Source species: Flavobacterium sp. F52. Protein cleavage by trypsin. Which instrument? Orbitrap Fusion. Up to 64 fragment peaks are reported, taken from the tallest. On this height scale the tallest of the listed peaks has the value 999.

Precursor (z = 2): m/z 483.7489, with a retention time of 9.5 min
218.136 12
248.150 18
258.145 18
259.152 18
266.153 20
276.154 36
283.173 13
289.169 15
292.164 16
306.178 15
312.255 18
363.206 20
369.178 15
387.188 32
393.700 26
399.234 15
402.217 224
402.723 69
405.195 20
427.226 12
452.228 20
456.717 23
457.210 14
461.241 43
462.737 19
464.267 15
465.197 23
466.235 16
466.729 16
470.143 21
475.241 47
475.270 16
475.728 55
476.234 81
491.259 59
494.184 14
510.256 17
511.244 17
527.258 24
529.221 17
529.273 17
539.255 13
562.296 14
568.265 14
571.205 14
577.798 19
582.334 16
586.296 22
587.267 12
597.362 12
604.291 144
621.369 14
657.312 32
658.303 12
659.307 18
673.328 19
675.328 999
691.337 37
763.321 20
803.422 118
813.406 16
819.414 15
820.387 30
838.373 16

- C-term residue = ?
  K = lysine.

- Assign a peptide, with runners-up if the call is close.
  YKAQAEEK
Match probability: 99%

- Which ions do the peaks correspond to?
  675.328 is y6, 402.217 is y7^2, 604.291 is y5, 803.422 is y7, 476.234 is y4, 491.259 is b4, 691.337 is b6, 276.154 is y2, 387.188 is y3-18, 657.312 is y6-18, 820.387 is b7, 393.700 is y7-17^2, 405.195 is y3, 673.328 is b6-18, 258.145 is y2-18, 292.164 is b2, 399.234 is internal KAQA, 562.296 is b5, 587.267 is y5-17, 658.303 is y6-17